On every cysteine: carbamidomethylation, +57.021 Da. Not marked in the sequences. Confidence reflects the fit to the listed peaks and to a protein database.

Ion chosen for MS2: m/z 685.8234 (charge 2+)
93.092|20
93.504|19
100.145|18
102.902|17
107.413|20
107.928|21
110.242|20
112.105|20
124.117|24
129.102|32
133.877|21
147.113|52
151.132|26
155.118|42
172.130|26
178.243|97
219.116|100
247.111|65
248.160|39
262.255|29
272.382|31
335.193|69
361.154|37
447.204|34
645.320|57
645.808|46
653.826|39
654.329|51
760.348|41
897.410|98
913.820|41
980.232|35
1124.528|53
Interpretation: M(ox)VNLHDYFSTK, 99%
Modifications: oxidation on M1
Molecular formula: C61H91N15O19S
Precursor error: -1.0 ppm
Bonds covered: 8 of 10
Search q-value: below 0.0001
Species: Prevotella intermedia
Order not shown by the fragments: M1-V2, Y7-F8
Assignments: 147.113: y1; 248.160: y2; 335.193: y3; 645.320: y5; 760.348: y6; 897.410: y7; 1124.528: y9; 247.111: b2; 361.154: b3; 129.102: y1-H2O; 219.116: a2; 653.826: p-CH4SO++; 654.329: p-CH4SO++ isotope

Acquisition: The sample is from Prevotella intermedia ATCC 25611 = DSM 20706. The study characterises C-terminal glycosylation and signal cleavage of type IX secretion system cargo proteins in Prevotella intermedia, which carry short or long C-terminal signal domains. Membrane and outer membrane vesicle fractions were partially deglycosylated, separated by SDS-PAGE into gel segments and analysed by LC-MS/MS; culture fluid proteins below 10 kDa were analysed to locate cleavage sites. Recorded for this sample: strain: ATCC 25611; medium: brain-heart infusion and tryptic soy broth with hemin, vitamin K and cysteine; time: 24 h growth. The proteins had been digested by trypsin. Instrument for these spectra: Orbitrap Fusion Lumos.